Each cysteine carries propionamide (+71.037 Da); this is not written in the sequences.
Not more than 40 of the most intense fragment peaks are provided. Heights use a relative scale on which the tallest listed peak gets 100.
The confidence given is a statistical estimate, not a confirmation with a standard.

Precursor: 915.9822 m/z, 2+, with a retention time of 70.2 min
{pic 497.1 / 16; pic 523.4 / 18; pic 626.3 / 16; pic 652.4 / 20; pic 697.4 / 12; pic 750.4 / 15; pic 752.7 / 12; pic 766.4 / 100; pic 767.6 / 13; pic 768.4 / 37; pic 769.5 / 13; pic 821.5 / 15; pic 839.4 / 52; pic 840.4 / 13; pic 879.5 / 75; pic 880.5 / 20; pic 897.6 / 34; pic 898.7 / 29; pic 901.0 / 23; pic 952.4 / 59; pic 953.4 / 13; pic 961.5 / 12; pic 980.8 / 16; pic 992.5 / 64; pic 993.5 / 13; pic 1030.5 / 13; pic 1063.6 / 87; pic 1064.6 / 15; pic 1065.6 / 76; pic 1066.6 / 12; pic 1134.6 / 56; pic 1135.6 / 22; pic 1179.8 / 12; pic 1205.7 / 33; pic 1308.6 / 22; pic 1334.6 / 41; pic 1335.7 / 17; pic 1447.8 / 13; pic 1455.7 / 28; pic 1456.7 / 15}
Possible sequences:
1. SPQAIEAAALLNEFTQK (99%)
Modified residues: none
Elemental formula: C81H131N21O27
Cleavages seen: 11 of 16
Residues the ladder does not order: S1-A4, T15-K17
Marked peaks:
y4	523.4
y5	652.4
y6	766.4
y7	879.5
y8	992.5
y9	1063.6
y10	1134.6
y11	1205.7
y12	1334.6
y13	1447.8
b6	626.3
b7	697.4
b8	768.4
b9	839.4
b10	952.4
b11	1065.6
b13	1308.6
b14	1455.7
b8-H2O	750.4
b9-H2O	821.5
y8++ or b5	497.1
y6 M+1	767.6
b8 M+1	769.5
b9 M+1	840.4
y7 M+1	880.5
b10 M+1	953.4
y8 M+1	993.5
y9 M+1	1064.6
b11 M+1	1066.6
y10 M+1	1135.6
y12 M+1	1335.7
b14 M+1	1456.7

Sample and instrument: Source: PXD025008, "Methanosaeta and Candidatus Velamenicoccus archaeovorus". Sample conditions: run type: fraction series; organism: Methanosaeta and Candidatus Velamenicoccus archaeovorus (enrichment culture); material: cells; medium: methanogenic medium with limonene as carbon source; extract: 10 000 S pellet (10kS cells); fraction: gel slice 02. Proteolysis was carried out with trypsin. Peptides were fragmented with CID and the spectra were recorded on LTQ Orbitrap Velos. Fragment masses are of low resolution, good to about 0.5 m/z.